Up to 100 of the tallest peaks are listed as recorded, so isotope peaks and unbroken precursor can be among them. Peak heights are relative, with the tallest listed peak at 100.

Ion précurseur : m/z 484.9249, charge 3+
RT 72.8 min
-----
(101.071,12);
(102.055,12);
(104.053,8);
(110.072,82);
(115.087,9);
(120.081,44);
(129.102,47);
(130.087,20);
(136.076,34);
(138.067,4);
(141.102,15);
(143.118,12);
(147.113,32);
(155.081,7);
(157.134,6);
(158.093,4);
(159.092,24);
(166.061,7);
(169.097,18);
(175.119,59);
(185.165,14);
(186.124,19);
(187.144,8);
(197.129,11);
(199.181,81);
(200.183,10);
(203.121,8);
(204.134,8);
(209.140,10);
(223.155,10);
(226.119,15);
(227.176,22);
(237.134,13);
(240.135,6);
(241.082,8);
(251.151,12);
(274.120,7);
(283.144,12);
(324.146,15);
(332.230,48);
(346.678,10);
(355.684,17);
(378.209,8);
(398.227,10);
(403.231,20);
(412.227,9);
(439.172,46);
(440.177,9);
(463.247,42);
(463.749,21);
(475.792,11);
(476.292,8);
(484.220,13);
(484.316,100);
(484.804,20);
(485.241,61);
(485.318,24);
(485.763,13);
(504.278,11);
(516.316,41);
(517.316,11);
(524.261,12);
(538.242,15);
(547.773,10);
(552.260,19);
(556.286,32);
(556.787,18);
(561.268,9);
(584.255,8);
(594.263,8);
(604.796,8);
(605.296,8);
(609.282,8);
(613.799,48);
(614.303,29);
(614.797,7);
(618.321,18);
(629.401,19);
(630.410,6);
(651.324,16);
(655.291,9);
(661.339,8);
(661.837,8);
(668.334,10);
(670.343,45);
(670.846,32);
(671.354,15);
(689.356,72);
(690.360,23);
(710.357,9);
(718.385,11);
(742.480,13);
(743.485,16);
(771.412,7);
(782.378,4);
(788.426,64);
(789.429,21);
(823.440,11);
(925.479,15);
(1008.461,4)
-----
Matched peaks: {"147.113": "y1 +K", "332.230": "y2 +K(+57.02)", "504.278": "y4 +GD", "618.321": "y5 +N", "689.356": "y6 +A", "788.426": "y7 +V", "925.479": "y8 +H", "463.247": "y8++", "556.286": "y9++ +W", "613.799": "y10++ +D", "670.343": "y11++ +L", "227.176": "b2 +IL", "561.268": "b10++", "129.102": "y1-H2O", "130.087": "y1-NH3", "547.773": "y9-NH3++", "604.796": "y10-H2O++", "661.339": "y11-H2O++", "199.181": "a2", "209.140": "int(HV-CO)", "237.134": "int(HV)", "324.146": "int(WH)", "439.172": "int(DWH)", "538.242": "int(DWHV)", "552.260": "int(LDWH)", "110.072": "imm. H", "159.092": "imm. W", "200.183": "a2 isotope", "440.177": "int(DWH) isotope", "463.749": "y8++ isotope", "556.787": "y9++ isotope", "605.296": "y10-H2O++ isotope", "614.303": "y10++ isotope", "661.837": "y11-H2O++ isotope", "670.846": "y11++ isotope", "690.360": "y6 isotope", "789.429": "y7 isotope"}
Proposed peptides:
1. ILDWHVANGDK(+57.02)K (confidence 0.75)
Measured neutral mass: 1451.753 Da

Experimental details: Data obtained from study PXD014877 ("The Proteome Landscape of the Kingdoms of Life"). The protease here was trypsin. The peptide ions were fragmented by HCD; the mass spectrometer was Q Exactive.